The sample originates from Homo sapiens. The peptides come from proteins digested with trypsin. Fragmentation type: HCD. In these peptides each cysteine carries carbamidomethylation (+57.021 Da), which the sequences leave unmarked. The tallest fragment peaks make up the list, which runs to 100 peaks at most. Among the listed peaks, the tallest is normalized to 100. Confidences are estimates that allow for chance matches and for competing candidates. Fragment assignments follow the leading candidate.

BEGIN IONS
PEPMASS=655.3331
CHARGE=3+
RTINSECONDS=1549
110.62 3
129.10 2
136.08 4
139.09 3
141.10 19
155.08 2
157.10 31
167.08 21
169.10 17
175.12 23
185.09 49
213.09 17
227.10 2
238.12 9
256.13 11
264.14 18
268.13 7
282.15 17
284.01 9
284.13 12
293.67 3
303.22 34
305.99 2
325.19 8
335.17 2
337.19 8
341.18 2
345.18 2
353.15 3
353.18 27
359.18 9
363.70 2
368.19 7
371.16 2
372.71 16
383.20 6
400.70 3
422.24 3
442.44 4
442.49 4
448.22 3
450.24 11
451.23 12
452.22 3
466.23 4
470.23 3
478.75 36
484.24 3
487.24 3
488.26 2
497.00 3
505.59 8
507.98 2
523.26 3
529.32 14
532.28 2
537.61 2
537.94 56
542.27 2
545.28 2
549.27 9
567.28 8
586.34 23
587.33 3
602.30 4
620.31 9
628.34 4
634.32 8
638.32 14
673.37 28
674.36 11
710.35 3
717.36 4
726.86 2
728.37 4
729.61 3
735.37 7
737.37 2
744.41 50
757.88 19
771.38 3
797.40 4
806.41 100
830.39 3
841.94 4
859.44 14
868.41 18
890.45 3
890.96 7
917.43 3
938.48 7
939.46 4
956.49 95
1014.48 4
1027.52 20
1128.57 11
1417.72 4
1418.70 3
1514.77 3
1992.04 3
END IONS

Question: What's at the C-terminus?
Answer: Arginine, written R.

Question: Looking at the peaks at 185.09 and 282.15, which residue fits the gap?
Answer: A gap of 97.06 fits proline (P), residue mass 97.05.

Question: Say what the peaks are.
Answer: 175.12 (y1 +R), 303.22 (y2 +K), 529.32 (y4 +PQ[Deamidated]), 586.34 (y5 +G), 293.67 (y5^2), 673.37 (y6 +S), 337.19 (y6^2), 744.41 (y7 +A), 372.71 (y7^2), 859.44 (y8 +D), 956.49 (y9 +P), 478.75 (y9^2), 1027.52 (y10 +A), 1128.57 (y11 +T), 1417.72 (y14 +STT), 1514.77 (y15 +P), 757.88 (y15^2), 806.41 (y16^2 +P), 841.94 (y17^2 +A), 890.45 (y18^2 +P), 185.09 (b2 +PS), 282.15 (b3 +P), 353.18 (b4 +A), 450.24 (b5 +P), 634.32 (b7 +PS), 735.37 (b8 +T), 363.70 (y7-H2O^2), 938.48 (y9-H2O), 939.46 (y9-NH3), 470.23 (y9-NH3^2), 797.40 (y16-H2O^2), 167.08 (b2-H2O), 264.14 (b3-H2O), 335.17 (b4-H2O), 717.36 (b8-H2O), 157.10 (a2), 325.19 (a4), 422.24 (a5), 141.10 (int PA-CO), 155.08 (int GP), 169.10 (int PA), 213.09 (int PD), 227.10 (int PQ[Deamidated]), 238.12 (int SPA-H2O), 256.13 (int SPA), 284.13 (int APD), 371.16 (int PDAS), 383.20 (int PPST), 484.24 (int PPSTT), 890.96 (y18^2 iso1)

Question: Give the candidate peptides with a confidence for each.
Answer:
* PSPAPPSTTTAPDASGPQ[Deamidated]KR (near certain)

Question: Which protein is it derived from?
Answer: Peroxisomal biogenesis factor 19 (PEX19, P40855), residues 34 to 53.